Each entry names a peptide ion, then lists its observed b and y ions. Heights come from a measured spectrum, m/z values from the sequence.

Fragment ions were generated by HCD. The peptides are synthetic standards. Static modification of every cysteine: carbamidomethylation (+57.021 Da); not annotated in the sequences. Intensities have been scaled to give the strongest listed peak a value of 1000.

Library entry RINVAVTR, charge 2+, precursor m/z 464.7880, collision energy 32
175.119[1000] [y1]
270.192[30] [b2]
276.167[50] [y2]
277.674[30] [b5++]
384.235[70] [b3]
446.272[120] [y4]
483.304[160] [b4]
545.341[90] [y5]
554.341[330] [b5]
653.409[340] [b6]
659.383[290] [y6]
754.457[190] [b7]
772.468[360] [y7]

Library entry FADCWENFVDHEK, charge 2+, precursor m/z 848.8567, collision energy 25
147.113[60] [y1]
219.113[160] [b2]
276.155[140] [y2]
334.140[220] [b3]
413.214[270] [y3]
494.170[150] [b4]
528.241[410] [y4]
602.275[80] [y9++]
627.310[230] [y5]
680.250[130] [b5]
682.290[540] [y10++]
739.804[1000] [y11++]
774.378[260] [y6]
775.322[430] [y12++]
775.804[160] [b12++]
809.292[150] [b6]
888.421[550] [y7]
923.335[70] [b7]
1017.464[610] [y8]
1070.404[70] [b8]
1169.472[80] [b9]
1203.543[490] [y9]
1284.499[60] [b10]
1363.574[170] [y10]
1421.558[100] [b11]
1478.600[220] [y11]
1550.600[90] [b12]

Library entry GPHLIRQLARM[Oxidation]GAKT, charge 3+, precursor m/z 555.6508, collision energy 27
120.066[500] [y1]
155.081[167] [b2]
248.160[167] [y2]
292.140[417] [b3]
401.738[83] [b7++]
405.224[167] [b4]
571.849[167] [b10++]
574.322[167] [y10++]
630.864[500] [y11++]
687.406[750] [y12++]
709.396[417] [b13++]
755.935[667] [y13++]
773.443[1000] [b14++]

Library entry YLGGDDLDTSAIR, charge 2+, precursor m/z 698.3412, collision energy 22
175.119[60] [y1]
277.155[570] [b2]
288.203[30] [y2]
334.176[80] [b3]
359.240[30] [y3]
391.198[30] [b4]
446.272[50] [y4]
506.225[60] [b5]
547.320[100] [y5]
560.267[190] [y11++]
616.810[220] [y12++]
621.251[50] [b6]
662.347[190] [y6]
734.336[50] [b7]
775.431[90] [y7]
849.362[40] [b8]
890.458[100] [y8]
1005.485[60] [y9]
1062.506[90] [y10]
1119.528[1000] [y11]
1221.563[20] [b12]
1232.612[20] [y12]

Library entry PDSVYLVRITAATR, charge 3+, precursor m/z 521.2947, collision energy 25
175.119[20] [y1]
213.087[230] [b2]
300.119[70] [b3]
394.741[20] [y7++]
399.187[40] [b4]
418.241[20] [y4]
444.275[50] [y8++]
465.756[30] [b8++]
500.817[120] [y9++]
519.289[20] [y5]
522.298[10] [b9++]
582.348[550] [y10++]
631.883[160] [y11++]
632.373[120] [y6]
675.399[1000] [y12++]
732.912[920] [y13++]

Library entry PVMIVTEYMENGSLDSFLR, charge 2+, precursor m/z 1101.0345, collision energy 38
175.119[150] [y1]
197.128[1000] [b2]
288.203[30] [y2]
328.169[950] [b3]
435.271[40] [y3]
441.253[300] [b4]
522.303[560] [y4]
540.321[50] [b5]
637.330[60] [y5]
641.369[20] [b6]
750.414[30] [y6]
837.446[30] [y7]
894.468[110] [y8]
1008.511[140] [y9]
1137.553[120] [y10]
1268.594[140] [y11]
1431.657[140] [y12]
1560.700[50] [y13]
1661.748[80] [y14]
1760.816[40] [y15]

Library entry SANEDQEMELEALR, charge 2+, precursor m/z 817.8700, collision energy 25
159.076[140] [b2]
175.119[330] [y1]
273.119[190] [b3]
288.203[160] [y2]
359.240[500] [y3]
402.162[260] [b4]
488.283[570] [y4]
517.189[240] [b5]
601.367[480] [y5]
617.293[60] [y10++]
645.247[150] [b6]
730.409[640] [y6]
738.835[400] [y12++]
774.290[200] [b7]
774.354[30] [y13++]
861.450[1000] [y7]
905.331[90] [b8]
990.492[810] [y8]
1034.373[100] [b9]
1118.551[540] [y9]
1147.457[80] [b10]
1233.578[870] [y10]
1276.500[80] [b11]
1347.537[60] [b12]
1362.621[320] [y11]
1460.621[50] [b13]
1476.663[100] [y12]